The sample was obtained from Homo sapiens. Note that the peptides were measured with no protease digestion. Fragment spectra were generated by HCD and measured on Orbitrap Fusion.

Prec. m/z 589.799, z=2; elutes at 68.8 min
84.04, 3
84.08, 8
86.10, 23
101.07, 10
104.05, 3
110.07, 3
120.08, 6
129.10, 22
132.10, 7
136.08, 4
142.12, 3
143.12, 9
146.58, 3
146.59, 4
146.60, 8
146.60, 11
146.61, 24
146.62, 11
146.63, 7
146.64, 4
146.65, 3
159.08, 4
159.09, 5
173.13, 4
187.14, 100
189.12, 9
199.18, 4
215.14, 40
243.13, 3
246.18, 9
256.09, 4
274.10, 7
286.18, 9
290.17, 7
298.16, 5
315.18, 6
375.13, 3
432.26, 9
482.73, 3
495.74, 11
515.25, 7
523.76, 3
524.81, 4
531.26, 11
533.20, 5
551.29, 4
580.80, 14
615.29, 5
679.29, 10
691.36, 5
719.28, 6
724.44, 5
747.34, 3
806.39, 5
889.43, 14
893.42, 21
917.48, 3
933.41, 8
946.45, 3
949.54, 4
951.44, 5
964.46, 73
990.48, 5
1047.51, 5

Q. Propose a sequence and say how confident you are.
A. TLASDMQWKV
Match confidence: almost certain, 99%

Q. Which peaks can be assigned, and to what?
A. immonium Q-NH3 at 84.04, immonium K-NH3 at 84.08, immonium L/I at 86.10, immonium Q at 101.07, immonium M at 104.05, internal AS at 159.08, immonium W at 159.09, a2 at 187.14, b2 at 215.14, y2 at 246.18, internal ASD-H2O at 256.09, internal ASD at 274.10, b3 at 286.18, internal WK at 315.18, internal DMQ at 375.13, y3 at 432.26, y8²⁺ at 482.73, b9²⁺ at 531.26, precursor-H2O²⁺ at 580.80, y5 at 691.36, b7 at 747.34, y6 at 806.39, y7 at 893.42, b8 at 933.41, y8-H2O at 946.45, y8 at 964.46

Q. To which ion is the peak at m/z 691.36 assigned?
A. The signal at m/z 691.36 is annotated y5: the last 5 residues (MQWKV), charge 1+.

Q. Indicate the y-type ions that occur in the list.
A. y2, y3, y5, y6, y7 and y8.

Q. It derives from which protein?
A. Serine/threonine-protein phosphatase 4 regulatory subunit 1 (PPP4R1, Q8TF05), residues 670 to 679.